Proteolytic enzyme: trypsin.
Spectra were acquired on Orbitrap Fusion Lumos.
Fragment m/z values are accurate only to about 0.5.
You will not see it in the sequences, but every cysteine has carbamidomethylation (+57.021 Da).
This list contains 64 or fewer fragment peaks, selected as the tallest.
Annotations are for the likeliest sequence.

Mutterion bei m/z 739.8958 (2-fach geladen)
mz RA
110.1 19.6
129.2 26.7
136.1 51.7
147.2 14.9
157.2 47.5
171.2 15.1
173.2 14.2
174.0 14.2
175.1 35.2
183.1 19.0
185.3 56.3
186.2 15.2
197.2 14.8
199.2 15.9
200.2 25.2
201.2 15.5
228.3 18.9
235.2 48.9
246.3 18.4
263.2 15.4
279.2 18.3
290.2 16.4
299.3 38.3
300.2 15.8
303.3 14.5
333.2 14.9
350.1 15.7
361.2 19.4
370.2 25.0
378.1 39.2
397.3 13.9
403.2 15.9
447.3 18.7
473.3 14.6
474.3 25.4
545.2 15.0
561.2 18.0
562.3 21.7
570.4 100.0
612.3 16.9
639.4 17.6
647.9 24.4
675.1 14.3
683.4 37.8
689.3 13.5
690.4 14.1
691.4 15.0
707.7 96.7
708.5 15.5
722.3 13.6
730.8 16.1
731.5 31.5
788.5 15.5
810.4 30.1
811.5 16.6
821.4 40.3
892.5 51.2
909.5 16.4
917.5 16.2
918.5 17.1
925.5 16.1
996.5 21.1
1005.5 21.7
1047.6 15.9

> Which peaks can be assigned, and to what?
y(1) 175.1
y(2) 246.3
y(4) 473.3
y(5) 570.4
y(6) 707.7
y(7) 821.4
y(8) 892.5
y(9) 1005.5
y(10)++ 612.3
y(11)++ 647.9
y(12)++ 683.4
b(2) 185.3
b(4) 474.3
b(8) 909.5
y(6)-NH3 690.4
a(2) 157.2
precursor-H2O++ 730.8
immonium H 110.1
y(6) isotope 708.5

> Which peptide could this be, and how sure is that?
IAAW[+31.9898]LANHPQVAR (strong)

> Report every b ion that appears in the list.
b2, b4 and b8.

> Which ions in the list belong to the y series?
y1, y2, y4, y5, y6, y7, y8, y9, y10, y11 and y12.